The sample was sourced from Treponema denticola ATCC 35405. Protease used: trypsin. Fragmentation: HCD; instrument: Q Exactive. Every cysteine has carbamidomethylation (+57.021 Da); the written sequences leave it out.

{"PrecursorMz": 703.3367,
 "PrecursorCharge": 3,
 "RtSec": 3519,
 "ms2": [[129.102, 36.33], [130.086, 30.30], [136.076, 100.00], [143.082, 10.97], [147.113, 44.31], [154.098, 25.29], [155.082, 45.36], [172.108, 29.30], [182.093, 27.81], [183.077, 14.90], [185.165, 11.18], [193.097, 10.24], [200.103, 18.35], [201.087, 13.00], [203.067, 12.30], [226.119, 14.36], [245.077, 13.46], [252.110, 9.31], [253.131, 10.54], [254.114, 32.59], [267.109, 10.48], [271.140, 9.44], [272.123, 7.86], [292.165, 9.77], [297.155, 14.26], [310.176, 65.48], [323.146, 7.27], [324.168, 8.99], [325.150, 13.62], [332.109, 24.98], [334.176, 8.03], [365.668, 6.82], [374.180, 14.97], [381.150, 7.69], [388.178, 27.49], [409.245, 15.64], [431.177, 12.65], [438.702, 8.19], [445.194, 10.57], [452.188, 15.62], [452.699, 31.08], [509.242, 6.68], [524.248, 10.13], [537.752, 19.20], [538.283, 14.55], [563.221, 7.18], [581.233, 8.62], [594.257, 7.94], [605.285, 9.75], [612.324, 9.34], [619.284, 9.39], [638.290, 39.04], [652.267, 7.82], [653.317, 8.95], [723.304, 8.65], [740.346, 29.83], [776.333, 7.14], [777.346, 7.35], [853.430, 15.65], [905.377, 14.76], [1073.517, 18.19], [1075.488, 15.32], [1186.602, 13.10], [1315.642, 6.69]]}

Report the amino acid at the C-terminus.
Lysine, symbol K.

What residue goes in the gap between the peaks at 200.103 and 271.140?
The match is alanine (A): gap 71.037, residue mass 71.037.

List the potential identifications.
QAAAEANHELGYLSDEVYK
Reliability: 0.99

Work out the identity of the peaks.
imm(Y) = 136.076, y2 = 310.176, y1 = 147.113, b7-H2O = 638.290, y1-H2O = 129.102, b3-NH3 = 254.114, b9-H2O 2+ = 452.699, y1-NH3 = 130.086, y6 = 740.346, a2 = 172.108, b2-H2O = 182.093, b8-H2O 2+ = 388.178, int(SDE) = 332.109, b11-H2O 2+ = 537.752, b2 = 200.103, y9 = 1073.517, y7 = 853.430, y3 = 409.245, int(EANH) = 452.188, b11-NH3 = 1075.488, b2-NH3 = 183.077, b9-NH3 = 905.377, y4 = 538.283, b4-NH3 = 325.150, int(DE) = 245.077, y10 = 1186.602, int(AE) = 201.087, int(SDEV) = 431.177, int(SD) = 203.067, int(AA) = 143.082, int(LSDE) = 445.194, b3-H2O = 253.131, int(HE) = 267.109, b6-H2O = 524.248, y2-H2O = 292.165, b3 = 271.140, b12-H2O 2+ = 619.284, int(NH) = 252.110, b4-H2O = 324.168, y5 = 653.317, int(LGY) = 334.176, int(AAE) = 272.123, int(NHE) = 381.150, b15-NH3 2+ = 777.346, int(ANH) = 323.146, b8-NH3 = 776.333, y11 = 1315.642, b10-H2O 2+ = 509.242